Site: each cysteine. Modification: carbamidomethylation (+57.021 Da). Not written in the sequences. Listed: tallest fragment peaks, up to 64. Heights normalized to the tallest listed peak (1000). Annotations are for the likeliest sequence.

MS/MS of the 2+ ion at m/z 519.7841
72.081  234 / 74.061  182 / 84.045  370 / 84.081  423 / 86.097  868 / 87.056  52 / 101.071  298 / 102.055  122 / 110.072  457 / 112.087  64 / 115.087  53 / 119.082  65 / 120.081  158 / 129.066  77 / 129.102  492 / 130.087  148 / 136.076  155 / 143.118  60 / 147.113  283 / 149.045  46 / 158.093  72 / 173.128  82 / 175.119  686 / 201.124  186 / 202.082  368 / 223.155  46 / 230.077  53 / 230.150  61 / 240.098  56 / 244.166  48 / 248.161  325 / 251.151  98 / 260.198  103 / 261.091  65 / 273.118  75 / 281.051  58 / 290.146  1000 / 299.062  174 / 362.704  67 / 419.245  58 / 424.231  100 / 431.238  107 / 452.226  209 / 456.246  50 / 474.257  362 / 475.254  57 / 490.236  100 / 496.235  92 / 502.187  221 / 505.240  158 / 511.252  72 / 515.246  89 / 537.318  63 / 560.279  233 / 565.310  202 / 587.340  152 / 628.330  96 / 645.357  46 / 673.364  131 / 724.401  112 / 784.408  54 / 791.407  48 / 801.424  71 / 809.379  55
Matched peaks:
  74.06 Imm-T
  84.05 Imm-E-H2O
  84.08 Imm-K-NH3
  86.10 Imm-L/I
  87.06 Imm-N
  102.06 Imm-E
  110.07 Imm-H
  129.10 y1-H2O+
  130.09 y1-NH3+
  147.11 y1+
  202.08 b2+
  230.15 y2-H2O+
  248.16 y2+
  362.70 y6++
  419.25 y7++
  424.23 a4+
  452.23 b4+
  456.25 y4-H2O+
  474.26 y4+
  537.32 a5+
  565.31 b5+
  587.34 y5+
  724.40 y6+
  791.41 b7+
First choice: SNLHLPETK
Probability correct: 99%
Close rivals: nothing close
Chemical formula: C45H75N13O15
Monoisotopic mass: 1037.5506 Da
Cleavages seen: 6 of 8
Source protein: Beta/gamma crystallin domain-containing protein 1 (CRYBG1, Q9Y4K1)
Organism: Homo sapiens

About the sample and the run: Sample organism: Homo sapiens. Sample details: material: cells; extract: anti-Flag immunoprecipitation. The peptides result from digestion with trypsin. Fragmentation by HCD; spectra measured on Q Exactive HF.